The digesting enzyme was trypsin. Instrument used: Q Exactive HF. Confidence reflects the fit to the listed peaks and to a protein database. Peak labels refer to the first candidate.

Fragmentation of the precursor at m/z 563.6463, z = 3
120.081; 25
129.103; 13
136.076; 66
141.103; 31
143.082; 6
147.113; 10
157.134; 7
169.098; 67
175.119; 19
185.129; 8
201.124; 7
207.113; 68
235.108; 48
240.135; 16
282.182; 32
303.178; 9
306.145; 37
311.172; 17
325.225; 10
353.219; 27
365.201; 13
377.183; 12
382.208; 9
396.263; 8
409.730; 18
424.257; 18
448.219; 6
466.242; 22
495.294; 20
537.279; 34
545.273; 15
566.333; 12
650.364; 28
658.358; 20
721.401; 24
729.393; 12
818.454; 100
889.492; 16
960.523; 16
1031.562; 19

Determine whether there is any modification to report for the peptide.
No.

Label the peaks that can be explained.
imm. Y 136.076
int(AP-CO) 141.103
int(AA) 143.082
int(AI-CO) 157.134
int(AP) 169.098
y1 175.119
int(AI) 185.129
a2 207.113
b2 235.108
int(AAP) 240.135
int(PAI) 282.182
y3 303.178
b3 306.145
int(AAPA) 311.172
int(APAI) 353.219
b4 377.183
y8++ 409.730
int(PAIAA) 424.257
y4 466.242
int(PAIAAA) 495.294
y5 537.279
b6 545.273
y6 650.364
b7 658.358
y7 721.401
b8 729.393
y8 818.454
y9 889.492
y10 960.523
y11 1031.562

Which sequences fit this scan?
#1 AYAAPAIAAAPALAYGAR, probability 99%